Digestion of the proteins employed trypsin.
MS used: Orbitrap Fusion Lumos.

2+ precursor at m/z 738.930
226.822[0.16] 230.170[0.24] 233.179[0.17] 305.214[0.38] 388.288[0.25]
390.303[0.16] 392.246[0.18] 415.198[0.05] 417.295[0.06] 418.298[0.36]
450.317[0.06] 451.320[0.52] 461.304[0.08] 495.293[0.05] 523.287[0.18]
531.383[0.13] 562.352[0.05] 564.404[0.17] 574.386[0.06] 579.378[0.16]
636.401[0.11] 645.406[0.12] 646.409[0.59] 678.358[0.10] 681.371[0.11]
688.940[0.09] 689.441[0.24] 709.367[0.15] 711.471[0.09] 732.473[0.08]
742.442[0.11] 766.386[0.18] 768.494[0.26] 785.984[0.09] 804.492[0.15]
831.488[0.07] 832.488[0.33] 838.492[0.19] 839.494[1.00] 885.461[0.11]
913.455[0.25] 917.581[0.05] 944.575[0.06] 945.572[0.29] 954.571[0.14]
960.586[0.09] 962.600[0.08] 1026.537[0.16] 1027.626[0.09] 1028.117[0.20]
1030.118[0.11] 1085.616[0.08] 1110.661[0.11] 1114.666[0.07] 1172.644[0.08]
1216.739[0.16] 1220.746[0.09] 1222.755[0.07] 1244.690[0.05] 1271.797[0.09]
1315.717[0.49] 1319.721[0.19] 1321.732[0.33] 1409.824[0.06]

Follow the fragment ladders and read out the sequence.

Precursor m/z 738.930, charge 2+, neutral mass 1475.845 Da.

y series, C-terminal residue first, counted from water plus a proton (19.018):
y1 451.320: +432.302 = K(+304.21)
y2 564.404: +113.084 = L/I
y3 711.471: +147.067 = F
y4 768.494: +57.023 = G
y5 954.571: +186.077 = W
y6 1085.616: +131.045 = M
Spacing between the final y ion and MH+: 391.24 = S with the terminal +304.21

Start at 1.007 (a proton) and follow the b series from the N-terminus:
b1 392.246: +391.239 = S with the terminal +304.21
b2 523.287: +131.041 = M
b3 709.367: +186.080 = W
b4 766.386: +57.019 = G
b5 913.455: +147.069 = F
b6 1026.537: +113.082 = L/I
(MH+ - H2O) less the final b ion: 432.31 = K(+304.21)

With a calculated mass of 1475.846 Da, [TMTpro]-SMWGFLK[TMTpro] is the matched peptide. Telling L from I takes more than these masses.

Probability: 99%
Annotated peaks: 451.32 [y1+], 305.21 [tag ion], 768.49 [y4+], 913.46 [b5+], 392.25 [b1+], 766.39 [b4+], 523.29 [b2+], 564.40 [y2+], 1026.54 [b6+], 709.37 [b3+], 954.57 [y5+], 681.37 [a3+], 885.46 [a5+], 711.47 [y3+], 1085.62 [y6+], 495.29 [a2+]